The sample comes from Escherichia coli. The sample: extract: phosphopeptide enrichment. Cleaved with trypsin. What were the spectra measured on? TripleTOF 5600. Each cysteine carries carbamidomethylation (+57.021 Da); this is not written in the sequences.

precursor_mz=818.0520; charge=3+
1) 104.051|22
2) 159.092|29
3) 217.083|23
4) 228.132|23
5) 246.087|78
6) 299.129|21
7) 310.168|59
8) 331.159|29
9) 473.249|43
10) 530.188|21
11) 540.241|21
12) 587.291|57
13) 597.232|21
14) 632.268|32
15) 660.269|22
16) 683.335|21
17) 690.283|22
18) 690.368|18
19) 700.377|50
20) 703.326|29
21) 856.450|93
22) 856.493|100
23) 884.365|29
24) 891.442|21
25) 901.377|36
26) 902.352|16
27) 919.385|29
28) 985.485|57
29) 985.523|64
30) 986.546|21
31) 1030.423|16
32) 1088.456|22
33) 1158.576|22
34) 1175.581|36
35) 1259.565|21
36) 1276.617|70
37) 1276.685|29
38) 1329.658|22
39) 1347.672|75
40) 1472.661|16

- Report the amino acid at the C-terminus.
  The residue is lysine (K).

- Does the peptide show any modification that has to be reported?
  Yes, it bears oxidation to kynurenine on W12.

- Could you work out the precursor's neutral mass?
  In daltons, 2451.134, from (m/z − 1.00728) × 3.

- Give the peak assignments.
  - 104.051: Imm-M
- 159.092: Imm-W
- 217.083: int. DT
- 246.087: b2
- 587.291: y4
- 683.335: y5-NH3
- 690.283: b6
- 700.377: y5
- 856.450: y7
- 901.377: b8-H2O
- 902.352: b8-NH3
- 919.385: b8
- 985.485: y8
- 1088.456: b9-NH3
- 1175.581: y9
- 1276.617: y10
- 1329.658: y11-H2O
- 1347.672: y11

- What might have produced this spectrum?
  MNIDTDTQWATW[Trp->Kynurenin]EGVLNYYK
Est. probability: 0.90

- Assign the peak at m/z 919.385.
  At m/z 919.385: b8, corresponding to the first 8 residues (MNIDTDTQ), charge 1+.